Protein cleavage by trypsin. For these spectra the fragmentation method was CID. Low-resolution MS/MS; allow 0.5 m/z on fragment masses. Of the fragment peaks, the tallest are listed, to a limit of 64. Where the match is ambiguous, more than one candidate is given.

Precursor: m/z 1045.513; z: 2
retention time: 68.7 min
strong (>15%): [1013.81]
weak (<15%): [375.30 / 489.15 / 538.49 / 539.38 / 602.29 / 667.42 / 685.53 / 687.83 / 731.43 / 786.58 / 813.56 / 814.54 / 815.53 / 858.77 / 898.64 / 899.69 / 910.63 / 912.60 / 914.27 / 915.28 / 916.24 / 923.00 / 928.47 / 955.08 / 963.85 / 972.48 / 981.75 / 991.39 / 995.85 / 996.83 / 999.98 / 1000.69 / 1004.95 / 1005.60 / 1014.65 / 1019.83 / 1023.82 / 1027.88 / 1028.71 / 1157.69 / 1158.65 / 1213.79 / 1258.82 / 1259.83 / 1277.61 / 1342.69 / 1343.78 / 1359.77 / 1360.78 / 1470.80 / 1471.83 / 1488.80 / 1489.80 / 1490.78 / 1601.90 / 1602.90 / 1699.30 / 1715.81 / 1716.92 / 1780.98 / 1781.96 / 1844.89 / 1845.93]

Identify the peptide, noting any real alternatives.
- M[+15.9949]NLNIETTTQDKFYEVK (confident, 99%)

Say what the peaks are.
489.15 is b4, 538.49 is y4, 602.29 is b5, 685.53 is y5, 731.43 is b6, 813.56 is y6, 915.28 is y15^2+, 928.47 is y7, 1157.69 is y9, 1158.65 is y9 isotope, 1258.82 is y10, 1259.83 is y10 isotope, 1277.61 is b11, 1359.77 is y11, 1360.78 is y11 isotope, 1470.80 is y12-H2O, 1488.80 is y12, 1489.80 is y12 isotope, 1601.90 is y13, 1602.90 is y13 isotope, 1844.89 is b15, 1845.93 is b15 isotope